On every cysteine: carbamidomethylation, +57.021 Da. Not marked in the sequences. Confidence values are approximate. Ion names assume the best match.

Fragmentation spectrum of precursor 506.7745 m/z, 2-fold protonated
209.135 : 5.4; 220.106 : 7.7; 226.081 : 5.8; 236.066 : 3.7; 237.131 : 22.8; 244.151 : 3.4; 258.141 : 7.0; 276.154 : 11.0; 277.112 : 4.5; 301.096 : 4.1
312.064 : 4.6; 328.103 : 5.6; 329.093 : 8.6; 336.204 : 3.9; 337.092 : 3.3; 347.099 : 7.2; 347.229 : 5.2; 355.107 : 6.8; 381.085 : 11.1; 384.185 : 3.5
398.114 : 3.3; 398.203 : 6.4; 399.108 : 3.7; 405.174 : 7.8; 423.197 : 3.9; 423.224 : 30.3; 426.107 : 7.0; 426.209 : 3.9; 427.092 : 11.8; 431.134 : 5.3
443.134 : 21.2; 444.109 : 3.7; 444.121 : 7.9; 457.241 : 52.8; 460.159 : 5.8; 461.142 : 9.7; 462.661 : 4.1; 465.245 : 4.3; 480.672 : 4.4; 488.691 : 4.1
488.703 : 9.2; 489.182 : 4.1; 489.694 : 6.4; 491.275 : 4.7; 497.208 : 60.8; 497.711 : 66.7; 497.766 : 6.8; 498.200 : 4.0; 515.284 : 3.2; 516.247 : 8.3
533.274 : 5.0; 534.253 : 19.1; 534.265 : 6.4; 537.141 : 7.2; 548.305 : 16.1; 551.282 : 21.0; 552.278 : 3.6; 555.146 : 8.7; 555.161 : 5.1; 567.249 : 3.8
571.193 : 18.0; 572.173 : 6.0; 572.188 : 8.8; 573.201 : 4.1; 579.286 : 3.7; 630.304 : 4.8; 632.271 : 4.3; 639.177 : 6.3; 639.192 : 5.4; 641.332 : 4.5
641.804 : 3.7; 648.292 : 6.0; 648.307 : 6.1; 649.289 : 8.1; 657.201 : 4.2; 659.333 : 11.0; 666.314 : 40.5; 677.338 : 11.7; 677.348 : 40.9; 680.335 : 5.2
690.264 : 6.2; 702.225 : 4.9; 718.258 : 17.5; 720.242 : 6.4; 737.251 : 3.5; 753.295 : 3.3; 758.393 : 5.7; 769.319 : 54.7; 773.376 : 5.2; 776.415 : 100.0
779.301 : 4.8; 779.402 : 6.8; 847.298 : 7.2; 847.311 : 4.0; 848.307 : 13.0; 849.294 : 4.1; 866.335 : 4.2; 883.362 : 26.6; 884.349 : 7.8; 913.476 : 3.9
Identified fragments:
- y_3+, 347.23
- y_5+, 491.28
- y_6+, 548.31
- y_7+, 677.35
- y_8+, 776.42
- y_9+, 913.48
- y_9++, 457.24
- b_2+, 237.13
- b_3+, 336.20
- b_4+, 465.25
- b_6+, 579.29
- b_7+, 666.31
- b_8+, 779.40
- y_7-H2O+, 659.33
- y_8-H2O+, 758.39
- b_7-H2O+, 648.31
- prec-H2O++, 497.77
- internal HVEG, 423.20
Interpretation: VHVEGGSLSK
Confidence: 0.99
PTMs: none
Calculated mass: 1011.5349 Da
Mass error: -0.5 ppm
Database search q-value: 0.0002
Source protein: 2-amino-3-ketobutyrate coenzyme A ligase (NEF87_000165, A0ABY6HKG1)
Organism: Candidatus Lokiarchaeum
Observed mass: 1011.534 Da
Residues whose order the peaks leave open: S9-K10

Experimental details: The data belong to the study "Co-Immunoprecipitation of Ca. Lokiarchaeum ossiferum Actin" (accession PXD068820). The biological source of the sample is Candidatus Lokiarchaeum ossiferum. Cleaved with trypsin. Instrument: timsTOF HT.